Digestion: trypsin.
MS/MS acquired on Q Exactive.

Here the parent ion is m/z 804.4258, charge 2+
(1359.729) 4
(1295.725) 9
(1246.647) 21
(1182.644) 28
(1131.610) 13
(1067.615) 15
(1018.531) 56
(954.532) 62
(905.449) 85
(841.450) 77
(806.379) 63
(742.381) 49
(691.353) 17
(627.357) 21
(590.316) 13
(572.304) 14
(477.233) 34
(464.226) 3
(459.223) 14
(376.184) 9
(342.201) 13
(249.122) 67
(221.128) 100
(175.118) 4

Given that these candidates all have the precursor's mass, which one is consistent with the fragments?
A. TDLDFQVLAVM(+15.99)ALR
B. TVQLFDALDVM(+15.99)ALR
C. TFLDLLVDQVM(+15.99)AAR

C
Totals of matched b and y ions: 1 for A, 1 for B and 12 for C.

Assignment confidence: confident
Matched peaks: 175.118 = y1 | 221.128 = a2 | 249.122 = b2 | 342.201 = int LDL | 376.184 = int FLD | 459.223 = b4-H2O | 464.226 = y4 | 477.233 = b4 | 572.304 = b5-H2O | 590.316 = b5 | 627.357 = y6-CH4SO | 691.353 = y6 | 742.381 = y7-CH4SO | 806.379 = y7 | 841.450 = y8-CH4SO | 905.449 = y8 | 954.532 = y9-CH4SO | 1018.531 = y9 | 1067.615 = y10-CH4SO | 1131.610 = y10 | 1182.644 = y11-CH4SO | 1246.647 = y11 | 1295.725 = y12-CH4SO | 1359.729 = y12